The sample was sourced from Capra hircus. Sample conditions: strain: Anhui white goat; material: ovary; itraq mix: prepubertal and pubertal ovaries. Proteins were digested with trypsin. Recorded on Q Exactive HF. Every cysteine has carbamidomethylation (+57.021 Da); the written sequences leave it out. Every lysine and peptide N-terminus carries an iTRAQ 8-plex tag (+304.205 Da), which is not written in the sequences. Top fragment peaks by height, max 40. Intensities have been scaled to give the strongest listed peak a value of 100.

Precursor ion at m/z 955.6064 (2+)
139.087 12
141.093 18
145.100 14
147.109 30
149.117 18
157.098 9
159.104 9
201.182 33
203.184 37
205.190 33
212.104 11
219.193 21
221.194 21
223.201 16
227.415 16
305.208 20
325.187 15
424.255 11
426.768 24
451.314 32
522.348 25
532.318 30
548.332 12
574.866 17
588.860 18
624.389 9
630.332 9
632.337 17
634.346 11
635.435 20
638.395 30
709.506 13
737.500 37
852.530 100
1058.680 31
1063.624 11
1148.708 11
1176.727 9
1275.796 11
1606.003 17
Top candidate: KDPNIVIAK (prob. 99%)
Theoretical neutral mass: 1909.2129 Da; Mass error: -7.6 ppm; Explained intensity: 49%; Backbone bonds with an ion: 7 of 8; Precursor neutral mass: 1909.198 Da
Matched peaks: y1 at 451.314; y2 at 522.348; y3 at 635.435; y7 at 1058.680; b1 at 737.500; b2 at 852.530; b4 at 1063.624; b4^2 at 532.318; b5 at 1176.727; b5^2 at 588.860; b6 at 1275.796; b6^2 at 638.395; a1 at 709.506; int. PNI at 325.187; int. PNIV at 424.255; intact tag at 305.208